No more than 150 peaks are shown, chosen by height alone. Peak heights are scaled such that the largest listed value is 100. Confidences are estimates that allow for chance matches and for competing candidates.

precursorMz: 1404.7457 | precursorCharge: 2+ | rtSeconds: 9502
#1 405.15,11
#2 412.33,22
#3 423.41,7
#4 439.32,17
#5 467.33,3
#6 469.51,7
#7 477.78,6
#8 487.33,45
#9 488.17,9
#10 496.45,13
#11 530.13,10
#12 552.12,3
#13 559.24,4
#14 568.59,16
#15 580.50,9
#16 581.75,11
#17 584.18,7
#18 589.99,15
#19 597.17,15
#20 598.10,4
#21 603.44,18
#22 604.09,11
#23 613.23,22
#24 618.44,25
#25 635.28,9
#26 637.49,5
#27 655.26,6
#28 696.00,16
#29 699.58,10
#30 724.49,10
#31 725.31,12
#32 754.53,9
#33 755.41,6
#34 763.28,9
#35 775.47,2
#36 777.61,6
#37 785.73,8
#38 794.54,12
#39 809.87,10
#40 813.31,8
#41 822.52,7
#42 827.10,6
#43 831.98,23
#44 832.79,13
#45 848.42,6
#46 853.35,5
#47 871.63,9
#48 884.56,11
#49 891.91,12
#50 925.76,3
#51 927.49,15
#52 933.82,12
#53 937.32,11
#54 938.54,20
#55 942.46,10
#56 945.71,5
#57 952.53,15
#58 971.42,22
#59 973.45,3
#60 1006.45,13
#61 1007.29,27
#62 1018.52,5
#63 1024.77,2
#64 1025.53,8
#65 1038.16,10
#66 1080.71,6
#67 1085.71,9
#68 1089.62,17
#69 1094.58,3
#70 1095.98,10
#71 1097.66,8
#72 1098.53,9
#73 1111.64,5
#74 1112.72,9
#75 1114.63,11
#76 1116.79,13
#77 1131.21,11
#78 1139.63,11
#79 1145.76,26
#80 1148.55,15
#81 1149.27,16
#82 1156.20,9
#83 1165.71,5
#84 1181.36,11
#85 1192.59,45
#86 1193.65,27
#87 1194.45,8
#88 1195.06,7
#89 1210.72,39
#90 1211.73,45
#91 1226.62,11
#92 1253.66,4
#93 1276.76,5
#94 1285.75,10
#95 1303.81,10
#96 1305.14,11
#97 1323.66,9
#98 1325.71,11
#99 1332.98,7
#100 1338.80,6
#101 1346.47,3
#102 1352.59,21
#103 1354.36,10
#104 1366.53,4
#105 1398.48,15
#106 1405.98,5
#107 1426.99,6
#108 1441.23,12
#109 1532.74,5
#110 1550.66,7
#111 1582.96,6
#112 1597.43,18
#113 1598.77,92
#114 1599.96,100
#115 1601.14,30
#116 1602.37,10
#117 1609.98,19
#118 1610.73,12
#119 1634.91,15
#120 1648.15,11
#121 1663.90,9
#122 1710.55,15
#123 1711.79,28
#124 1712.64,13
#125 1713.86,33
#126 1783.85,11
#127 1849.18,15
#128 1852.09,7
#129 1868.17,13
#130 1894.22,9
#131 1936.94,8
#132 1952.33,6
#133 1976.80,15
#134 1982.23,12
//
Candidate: GEPAEFPVNGVIPGWIEALTLMPVGSK
Est. probability: 0.90
Precursor error: +7.1 ppm
Protein: FKBP-type 22 kDa peptidyl-prolyl cis-trans isomerase (fklB, P0A9L3)
Protein positions: 144-170
Order taken from the database: G1-F6, P7-V8, G10-V11, P13-W15, E17-A18, L19-L21, P23-K27
Fragment ions:
y5: 487.33
y5 iso1: 488.17
a6: 603.44
b6-H2O: 613.23
y6: 618.44
y9-H2O: 927.49
y9: 945.71
y21 2+: 1089.62
b11: 1097.66
y11: 1145.76
b12-H2O: 1192.59
b12: 1210.72
y13-H2O: 1426.99
b15-H2O: 1532.74
b15: 1550.66
y15: 1598.77
y15 iso1: 1599.96
b16: 1663.90
y16: 1711.79
y16 iso1: 1712.64
y18: 1868.17
y19: 1982.23

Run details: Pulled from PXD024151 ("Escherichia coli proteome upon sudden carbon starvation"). The sample was taken from Escherichia coli. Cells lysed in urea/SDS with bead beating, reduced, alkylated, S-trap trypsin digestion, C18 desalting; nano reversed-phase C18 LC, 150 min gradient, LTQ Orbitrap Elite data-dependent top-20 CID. Sample conditions: material: cells. Digestion enzyme: trypsin. Acquisition details: instrument LTQ Orbitrap Elite, fragmentation CID. The fragment scans are low resolution (about ±0.5 m/z).